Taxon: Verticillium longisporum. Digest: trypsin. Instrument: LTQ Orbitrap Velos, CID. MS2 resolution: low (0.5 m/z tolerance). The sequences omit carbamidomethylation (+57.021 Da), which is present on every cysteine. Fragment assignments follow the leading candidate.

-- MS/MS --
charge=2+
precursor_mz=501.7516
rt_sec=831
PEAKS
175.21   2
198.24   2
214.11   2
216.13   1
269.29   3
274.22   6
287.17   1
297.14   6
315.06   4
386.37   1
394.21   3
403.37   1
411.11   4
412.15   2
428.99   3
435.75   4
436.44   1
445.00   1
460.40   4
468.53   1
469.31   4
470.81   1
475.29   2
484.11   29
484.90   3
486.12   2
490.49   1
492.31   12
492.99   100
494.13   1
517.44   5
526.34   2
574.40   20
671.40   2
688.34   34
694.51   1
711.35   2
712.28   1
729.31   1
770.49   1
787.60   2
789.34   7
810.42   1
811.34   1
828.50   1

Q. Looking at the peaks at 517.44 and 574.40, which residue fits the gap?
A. Peak-to-peak difference 56.96; matches glycine (G), residue mass 57.02.

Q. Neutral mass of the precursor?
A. 1001.489 Da; that is (m/z − 1.00728) times 2.

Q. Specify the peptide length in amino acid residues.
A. 11 residues.

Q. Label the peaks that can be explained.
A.
274.22,y2
297.14,b4-H2O
315.06,b4
394.21,y8^2
460.40,y4
469.31,b6-NH3
492.99,precursor-H2O^2
517.44,y5
574.40,y6
671.40,y7-NH3
688.34,y7
711.35,b9-H2O
787.60,y8

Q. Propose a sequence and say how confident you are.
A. GGTVNGGGEVR
ID confidence: 99%

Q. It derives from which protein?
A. Right handed beta helix domain-containing protein (HYQ45_008337, A0A8I2ZLP5), residues 299 to 309 (not unique: other genes encoding it, 2).

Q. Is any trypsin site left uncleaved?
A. No site was missed.

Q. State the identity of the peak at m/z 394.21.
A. Ion: y8^2. m/z: 394.21. Corresponds to the last 8 residues (VNGGGEVR), charge 2+.